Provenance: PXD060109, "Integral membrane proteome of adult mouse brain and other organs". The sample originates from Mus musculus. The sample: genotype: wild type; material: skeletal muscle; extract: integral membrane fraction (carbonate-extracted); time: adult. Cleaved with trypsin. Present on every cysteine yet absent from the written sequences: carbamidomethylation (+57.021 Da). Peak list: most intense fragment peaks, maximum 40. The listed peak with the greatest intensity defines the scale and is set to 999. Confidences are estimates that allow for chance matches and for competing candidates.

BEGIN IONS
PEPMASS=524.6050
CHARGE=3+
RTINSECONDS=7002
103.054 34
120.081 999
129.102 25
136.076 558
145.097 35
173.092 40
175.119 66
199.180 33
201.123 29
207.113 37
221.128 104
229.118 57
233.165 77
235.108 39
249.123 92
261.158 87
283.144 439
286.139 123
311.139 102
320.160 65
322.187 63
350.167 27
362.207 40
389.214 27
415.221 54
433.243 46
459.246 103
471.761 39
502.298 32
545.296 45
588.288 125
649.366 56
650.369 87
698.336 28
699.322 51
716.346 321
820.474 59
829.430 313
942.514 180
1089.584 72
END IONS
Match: FYATFLIQEHFR
Match probability: 0.99
Other possibilities: nothing close
Chemical formula: C77H106N18O18 | Mass error: -0.0 ppm | Share of listed intensity explained: 89% | Cleavages seen: 9 of 11 | Protein match: Voltage-dependent L-type calcium channel subunit alpha-1S (Cacna1s, Q02789) | Organism: Mus musculus | Order not shown by the fragments: F1-Y2, A3-T4
Peak labels: 120.081 -> Imm-F; 136.076 -> Imm-Y; 145.097 -> AT-CO internal; 173.092 -> AT internal; 175.119 -> y1; 207.113 -> YA-CO internal; 221.128 -> TF-CO internal; 233.165 -> FL-CO internal; 235.108 -> YA internal; 249.123 -> TF internal; 261.158 -> FL internal; 283.144 -> a2; 311.139 -> b2; 320.160 -> ATF internal; 322.187 -> y2; 350.167 -> y5-NH3(2+); 362.207 -> TFL internal; 415.221 -> y6(2+); 433.243 -> ATFL internal; 459.246 -> y3; 471.761 -> y7(2+); 502.298 -> FLIQ internal; 545.296 -> y8(2+); 588.288 -> y4; 698.336 -> y5-H2O; 699.322 -> y5-NH3; 716.346 -> y5; 829.430 -> y6; 942.514 -> y7; 1089.584 -> y8